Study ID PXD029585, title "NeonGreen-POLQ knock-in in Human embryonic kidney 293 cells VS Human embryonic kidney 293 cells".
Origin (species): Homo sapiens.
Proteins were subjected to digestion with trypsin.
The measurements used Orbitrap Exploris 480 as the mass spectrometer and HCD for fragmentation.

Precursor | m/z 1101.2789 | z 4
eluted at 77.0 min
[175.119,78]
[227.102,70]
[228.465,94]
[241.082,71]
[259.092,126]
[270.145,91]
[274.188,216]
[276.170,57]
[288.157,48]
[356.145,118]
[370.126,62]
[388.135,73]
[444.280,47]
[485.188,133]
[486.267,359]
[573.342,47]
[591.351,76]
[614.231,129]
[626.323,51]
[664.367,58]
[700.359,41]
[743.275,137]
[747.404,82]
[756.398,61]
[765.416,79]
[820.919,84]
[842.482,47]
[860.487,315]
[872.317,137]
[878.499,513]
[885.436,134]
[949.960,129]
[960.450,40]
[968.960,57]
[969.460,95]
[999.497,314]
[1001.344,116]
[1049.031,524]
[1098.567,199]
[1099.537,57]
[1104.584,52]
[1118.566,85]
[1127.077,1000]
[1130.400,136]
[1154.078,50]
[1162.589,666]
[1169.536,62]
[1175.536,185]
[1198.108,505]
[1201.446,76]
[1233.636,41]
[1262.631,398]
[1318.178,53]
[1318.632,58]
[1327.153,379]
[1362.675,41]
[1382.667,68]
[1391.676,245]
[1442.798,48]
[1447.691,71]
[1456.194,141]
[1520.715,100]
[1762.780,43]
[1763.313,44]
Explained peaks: 175.119 -> y1 +R, 626.323 -> y11++, 756.398 -> y13++ +LF, 820.919 -> y14++ +E, 885.436 -> y15++ +E, 949.960 -> y16++ +E, 999.497 -> y17++ +V, 1049.031 -> y18++ +V, 1098.567 -> y19++ +V, 1127.077 -> y20++ +G, 1162.589 -> y21++ +A, 1198.108 -> y22++ +A, 1262.631 -> y23++ +E, 1327.153 -> y24++ +E, 1391.676 -> y25++ +E, 1456.194 -> y26++ +E, 1520.715 -> y27++ +E, 1175.536 -> y31+++, 288.157 -> b3 +STV, 664.367 -> b6 +FKT, 765.416 -> b7 +T, 878.499 -> b8 +I, 1104.584 -> b10 +PE, 1233.636 -> b11 +E, 1362.675 -> b12 +E, 1118.566 -> y20-NH3++, 1154.078 -> y21-NH3++, 1318.632 -> y24-NH3++, 1382.667 -> y25-H2O++, 1447.691 -> y26-NH3++, 270.145 -> b3-H2O, 747.404 -> b7-H2O, 860.487 -> b8-H2O, 227.102 -> internal-PE, 241.082 -> internal-EE-H2O, 259.092 -> internal-EE, 276.170 -> internal-FK, 356.145 -> internal-PEE, 370.126 -> internal-EEE-H2O, 388.135 -> internal-EEE, 444.280 -> internal-KTTI, 485.188 -> internal-PEEE, 614.231 -> internal-PEEEE, 743.275 -> internal-PEEEEE
Potential peptides: {"STVFKTTIPEEEEEEEEAAGVVVEEELFHQQGTPRASNR": 0.99}
PTMs: none; Chemical formula: C188H293N51O71; Precursor mass error: -0.4 ppm; Intensity explained: 81%; Backbone bonds with an ion: 23 of 38; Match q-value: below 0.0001